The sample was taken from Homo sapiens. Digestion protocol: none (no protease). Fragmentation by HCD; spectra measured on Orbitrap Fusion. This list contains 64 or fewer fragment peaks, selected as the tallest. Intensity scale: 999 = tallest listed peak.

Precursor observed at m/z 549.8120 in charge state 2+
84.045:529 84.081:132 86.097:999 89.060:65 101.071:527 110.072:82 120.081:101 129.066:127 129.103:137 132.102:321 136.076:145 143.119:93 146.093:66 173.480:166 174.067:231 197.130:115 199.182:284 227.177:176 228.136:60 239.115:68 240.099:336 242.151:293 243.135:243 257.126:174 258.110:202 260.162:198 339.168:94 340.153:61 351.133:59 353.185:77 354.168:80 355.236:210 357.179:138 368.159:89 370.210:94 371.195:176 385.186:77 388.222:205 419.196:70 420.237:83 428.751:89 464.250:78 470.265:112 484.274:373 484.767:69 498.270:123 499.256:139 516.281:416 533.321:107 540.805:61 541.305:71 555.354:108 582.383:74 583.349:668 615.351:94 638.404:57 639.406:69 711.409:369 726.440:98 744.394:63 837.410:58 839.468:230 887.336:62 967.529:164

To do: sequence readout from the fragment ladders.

A neutral mass of 1097.609 Da follows from the precursor at m/z 549.8120 with charge 2+.

The y series goes from the C-terminus, and its starting value is water plus a proton (19.018):
y1 132.102: +113.084 = L/I
y2 260.162: +128.060 = Q
y3 388.222: +128.060 = Q
y4 516.281: +128.059 = Q
y5 615.351: +99.070 = V
y6 744.394: +129.043 = E
Last y -> MH+ (whole peptide): 354.22 = a stretch that the mass alone does not identify

Reading from the N-terminal end, the b series starts at a proton (1.007):
b2 227.177: +226.170 = perhaps L/I + L/I
b3 355.236: +128.059 = Q
b5 583.349: +228.113 = a gap that may be D + L/I, or E + V, or M + P (this step gives no order)
b6 711.409: +128.060 = Q
b7 839.468: +128.059 = Q
b8 967.529: +128.061 = Q
Last b ion to MH+ minus water: 113.08 = L/I

Together the steps give {226.170}QEVQQQL, with each open stretch written as its mass. L is written for L/I.

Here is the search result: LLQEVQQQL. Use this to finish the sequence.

226.170 = LL (calculated 226.168)
Its calculated mass is 1097.608 Da, and the precursor gives 1097.609.

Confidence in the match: almost certain
Labelled peaks: 132.102 y1; 260.162 y2; 388.222 y3; 516.281 y4; 615.351 y5; 744.394 y6; 227.177 b2; 355.236 b3; 583.349 b5; 711.409 b6; 839.468 b7; 967.529 b8; 242.151 y2-H2O; 243.135 y2-NH3; 370.210 y3-H2O; 371.195 y3-NH3; 498.270 y4-H2O; 499.256 y4-NH3; 199.182 a2; 555.354 a5; 540.805 precursor-H2O++; 541.305 precursor-NH3++; 228.136 internal VQ; 240.099 internal QE-H2O; 257.126 internal QQ; 258.110 internal QE; 339.168 internal QEV-H2O; 357.179 internal QEV; 385.186 internal QQQ; 470.265 internal LQEV; 84.045 E-H2O immonium; 86.097 L/I immonium; 101.071 Q immonium